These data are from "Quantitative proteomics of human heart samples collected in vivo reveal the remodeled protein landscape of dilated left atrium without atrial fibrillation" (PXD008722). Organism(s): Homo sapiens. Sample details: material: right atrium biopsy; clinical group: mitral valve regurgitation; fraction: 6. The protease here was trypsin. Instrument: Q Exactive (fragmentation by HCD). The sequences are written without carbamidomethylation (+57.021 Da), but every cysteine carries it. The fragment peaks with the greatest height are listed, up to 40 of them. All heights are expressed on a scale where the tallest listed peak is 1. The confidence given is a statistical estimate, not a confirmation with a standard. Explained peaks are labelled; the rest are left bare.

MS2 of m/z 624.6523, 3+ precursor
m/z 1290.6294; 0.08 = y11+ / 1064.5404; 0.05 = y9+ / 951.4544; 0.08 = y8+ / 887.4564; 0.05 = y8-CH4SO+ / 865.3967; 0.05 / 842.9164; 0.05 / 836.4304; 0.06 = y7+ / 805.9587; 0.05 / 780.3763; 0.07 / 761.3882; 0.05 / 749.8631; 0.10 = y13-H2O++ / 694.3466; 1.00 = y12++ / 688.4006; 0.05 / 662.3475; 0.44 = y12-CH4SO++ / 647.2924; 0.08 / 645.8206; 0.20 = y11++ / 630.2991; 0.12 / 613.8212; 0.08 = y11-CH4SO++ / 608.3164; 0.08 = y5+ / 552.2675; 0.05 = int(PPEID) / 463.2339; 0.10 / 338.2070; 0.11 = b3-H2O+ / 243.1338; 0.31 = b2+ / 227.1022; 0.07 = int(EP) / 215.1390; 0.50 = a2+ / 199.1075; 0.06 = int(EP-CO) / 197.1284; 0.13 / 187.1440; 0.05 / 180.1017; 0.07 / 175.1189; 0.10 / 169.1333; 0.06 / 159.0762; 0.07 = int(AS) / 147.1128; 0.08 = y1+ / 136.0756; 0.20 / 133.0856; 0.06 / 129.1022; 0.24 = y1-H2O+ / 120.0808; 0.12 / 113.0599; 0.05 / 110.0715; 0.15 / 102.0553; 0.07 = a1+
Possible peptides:
#1 EILEPPEIDLDASM[Oxidation]RK | very high, 99%
PTMs: oxidation on M14
Elemental formula: C80H134N20O29S
Calculated mass: 1870.9346 Da
Mass error: +0.2 ppm
Explained intensity: 70%
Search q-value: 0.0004
Protein match: Titin (TTN, Q8WZ42)
Position in protein: 19526-19541
Stretches of unproven order: E1-I2, L3-E4, P6-E7, L10-D11, A12-R15